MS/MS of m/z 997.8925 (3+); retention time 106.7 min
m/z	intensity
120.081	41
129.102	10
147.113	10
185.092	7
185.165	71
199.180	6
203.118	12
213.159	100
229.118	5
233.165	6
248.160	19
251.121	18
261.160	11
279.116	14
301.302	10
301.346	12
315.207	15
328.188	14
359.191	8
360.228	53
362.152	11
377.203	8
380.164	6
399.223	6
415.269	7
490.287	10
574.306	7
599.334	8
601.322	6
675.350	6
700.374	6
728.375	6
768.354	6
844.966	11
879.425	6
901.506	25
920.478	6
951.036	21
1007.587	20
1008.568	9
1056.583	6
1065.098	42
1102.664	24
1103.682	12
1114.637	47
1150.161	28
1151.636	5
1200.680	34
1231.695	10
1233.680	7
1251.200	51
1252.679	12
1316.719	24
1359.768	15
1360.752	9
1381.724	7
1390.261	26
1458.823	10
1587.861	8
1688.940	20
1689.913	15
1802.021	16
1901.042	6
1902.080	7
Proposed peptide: VLFMTTAVDLVITEVQEPVRFLLETK
Confidence in the match: 90%
Chemical formula: C138H227N31O40S; Precursor mass error: +5.2 ppm; Bonds covered: 20 of 25; Organism: Mus musculus; Order taken from the database: V1-L2, P18-L22
Assigned peaks: 147.113 -> y1 +K; 248.160 -> y2 +T; 377.203 -> y3 +E; 490.287 -> y4 +L; 1102.664 -> y9; 1231.695 -> y10 +E; 1359.768 -> y11 +Q; 1458.823 -> y12 +V; 1587.861 -> y13 +E; 1688.940 -> y14 +T; 844.966 -> y14²⁺; 1802.021 -> y15 +I; 901.506 -> y15²⁺; 951.036 -> y16²⁺ +V; 1007.587 -> y17²⁺ +L; 1065.098 -> y18²⁺ +D; 1114.637 -> y19²⁺ +V; 1150.161 -> y20²⁺ +A; 1200.680 -> y21²⁺ +T; 1251.200 -> y22²⁺ +T; 1316.719 -> y23²⁺ +M; 1390.261 -> y24²⁺ +F; 213.159 -> b2 +VL; 360.228 -> b3 +F; 129.102 -> y1-H2O; 359.191 -> y3-H2O; 1056.583 -> y18-NH3²⁺; 1381.724 -> y24-NH3²⁺; 574.306 -> b5-H2O; 675.350 -> b6-H2O; 185.165 -> a2; 229.118 -> int(DL); 233.165 -> int(LF-CO); 251.121 -> int(FM-CO); 261.160 -> int(LF); 279.116 -> int(FM); 328.188 -> int(VDL); 362.152 -> int(FMT-H2O); 380.164 -> int(FMT); 399.223 -> int(AVDL); 120.081 -> Imm-F

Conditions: Organism(s): Mus musculus. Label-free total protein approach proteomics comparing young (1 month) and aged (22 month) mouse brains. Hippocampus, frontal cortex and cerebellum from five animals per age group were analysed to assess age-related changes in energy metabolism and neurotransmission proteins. The protease here was trypsin. Instrument: Q Exactive HF; fragmentation: HCD.